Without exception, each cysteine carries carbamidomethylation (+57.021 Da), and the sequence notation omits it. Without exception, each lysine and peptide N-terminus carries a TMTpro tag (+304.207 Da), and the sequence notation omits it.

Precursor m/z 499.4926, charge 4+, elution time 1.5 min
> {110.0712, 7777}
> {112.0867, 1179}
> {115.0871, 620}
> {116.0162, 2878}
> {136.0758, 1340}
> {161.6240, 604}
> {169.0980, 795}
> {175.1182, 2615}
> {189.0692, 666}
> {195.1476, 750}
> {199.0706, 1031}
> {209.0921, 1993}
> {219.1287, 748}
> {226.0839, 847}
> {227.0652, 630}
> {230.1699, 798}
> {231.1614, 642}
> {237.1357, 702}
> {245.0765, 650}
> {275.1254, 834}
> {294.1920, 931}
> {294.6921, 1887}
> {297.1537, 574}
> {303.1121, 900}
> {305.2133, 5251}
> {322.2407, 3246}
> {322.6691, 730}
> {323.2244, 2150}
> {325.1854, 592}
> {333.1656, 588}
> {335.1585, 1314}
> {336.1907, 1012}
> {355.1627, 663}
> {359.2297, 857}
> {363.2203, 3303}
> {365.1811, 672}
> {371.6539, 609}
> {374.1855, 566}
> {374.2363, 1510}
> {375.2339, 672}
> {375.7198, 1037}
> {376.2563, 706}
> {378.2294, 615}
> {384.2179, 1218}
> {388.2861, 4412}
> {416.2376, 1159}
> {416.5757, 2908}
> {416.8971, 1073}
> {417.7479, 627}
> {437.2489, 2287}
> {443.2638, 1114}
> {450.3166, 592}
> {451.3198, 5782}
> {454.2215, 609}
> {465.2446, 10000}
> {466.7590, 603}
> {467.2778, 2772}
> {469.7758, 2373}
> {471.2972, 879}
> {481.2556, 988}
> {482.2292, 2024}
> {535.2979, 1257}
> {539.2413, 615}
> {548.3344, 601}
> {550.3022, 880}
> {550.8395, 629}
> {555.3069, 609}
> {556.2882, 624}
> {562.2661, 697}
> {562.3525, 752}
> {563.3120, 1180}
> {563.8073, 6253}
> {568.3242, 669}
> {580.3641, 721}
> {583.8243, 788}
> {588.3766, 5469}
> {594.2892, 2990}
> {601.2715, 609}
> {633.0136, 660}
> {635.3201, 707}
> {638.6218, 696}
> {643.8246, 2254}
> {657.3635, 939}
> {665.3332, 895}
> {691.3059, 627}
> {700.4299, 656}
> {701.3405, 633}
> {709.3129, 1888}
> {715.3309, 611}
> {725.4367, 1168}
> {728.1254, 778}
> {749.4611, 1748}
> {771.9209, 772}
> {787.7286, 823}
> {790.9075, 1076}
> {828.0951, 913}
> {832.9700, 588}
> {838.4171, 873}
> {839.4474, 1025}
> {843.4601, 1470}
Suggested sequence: CEDCGMNVHHK
Confidence in the match: confident, 99%
Chemical formula: C69[13C]14H133N21[15N]4O25S3
Monoisotopic mass: 1993.9418 Da
Source protein: Protein kinase C delta type (PRKCD, Q05655)
Location: 261-271
Species: Homo sapiens
Peak labels: 110.0712 is immonium H, 294.6921 is y2++, 303.1121 is int GMN, 305.2133 is intact tag, 363.2203 is y3++, 437.2489 is a1+, 451.3198 is y1+, 465.2446 is b1+, 469.7758 is y5++, 535.2979 is y6++, 563.8073 is y7++, 588.3766 is y2+, 594.2892 is b2+, 643.8246 is y8++, 691.3059 is b3-H2O+, 701.3405 is y9++, 709.3129 is b3+, 725.4367 is y3+

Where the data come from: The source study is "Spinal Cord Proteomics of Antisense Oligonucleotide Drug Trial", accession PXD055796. Source organism: Homo sapiens. Sample details: run type: fraction series; material: spinal cord tissue; extract: high-pH reversed-phase peptide fraction; fraction: 62. The digestion used trypsin. Setup: Orbitrap Astral, HCD.